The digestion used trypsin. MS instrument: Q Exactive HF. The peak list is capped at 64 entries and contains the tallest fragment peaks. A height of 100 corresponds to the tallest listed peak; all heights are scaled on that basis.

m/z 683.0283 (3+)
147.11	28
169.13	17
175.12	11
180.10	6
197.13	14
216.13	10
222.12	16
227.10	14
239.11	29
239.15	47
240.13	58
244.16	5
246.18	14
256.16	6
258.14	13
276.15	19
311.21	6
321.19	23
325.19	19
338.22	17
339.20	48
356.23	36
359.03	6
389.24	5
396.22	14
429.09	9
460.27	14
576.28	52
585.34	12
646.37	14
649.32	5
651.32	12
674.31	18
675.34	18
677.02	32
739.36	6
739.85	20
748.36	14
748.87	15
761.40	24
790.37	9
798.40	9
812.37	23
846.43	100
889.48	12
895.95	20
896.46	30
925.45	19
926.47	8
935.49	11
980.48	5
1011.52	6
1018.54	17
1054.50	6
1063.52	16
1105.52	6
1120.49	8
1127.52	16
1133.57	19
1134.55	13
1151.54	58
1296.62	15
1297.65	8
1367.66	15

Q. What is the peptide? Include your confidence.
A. QKVPVQAYDEKDSVALEK
Est. probability: 99%

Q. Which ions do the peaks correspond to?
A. 846.43 y15 2+; 240.13 b2-NH3; 339.20 b3-NH3; 239.15 b2-H2O; 356.23 b3; 677.02 prec-H2O 3+; 896.46 y16 2+ M+1; 147.11 y1; 761.40 y7; 895.95 y16 2+; 739.85 y13-NH3 2+; 1133.57 y10; 325.19 PVQ internal; 276.15 y2; 675.34 y12-H2O 2+; 674.31 PVQAYD internal; 1018.54 y9; 169.13 VP-CO internal; 338.22 b3-H2O; 1296.62 y11; 748.87 y13 2+ M+1; 1367.66 y12; 460.27 y4; 646.37 y6; 396.22 PVQA internal; 748.36 y13 2+; 197.13 VP internal; 258.14 y2-H2O; 889.48 y8; 1011.52 b9-H2O; 739.36 y13-H2O 2+; 389.24 y3

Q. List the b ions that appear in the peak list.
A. b3.

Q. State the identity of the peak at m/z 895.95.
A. Peak at m/z 895.95, assigned y16 2+: the last 16 residues (VPVQAYDEKDSVALEK), charge 2+.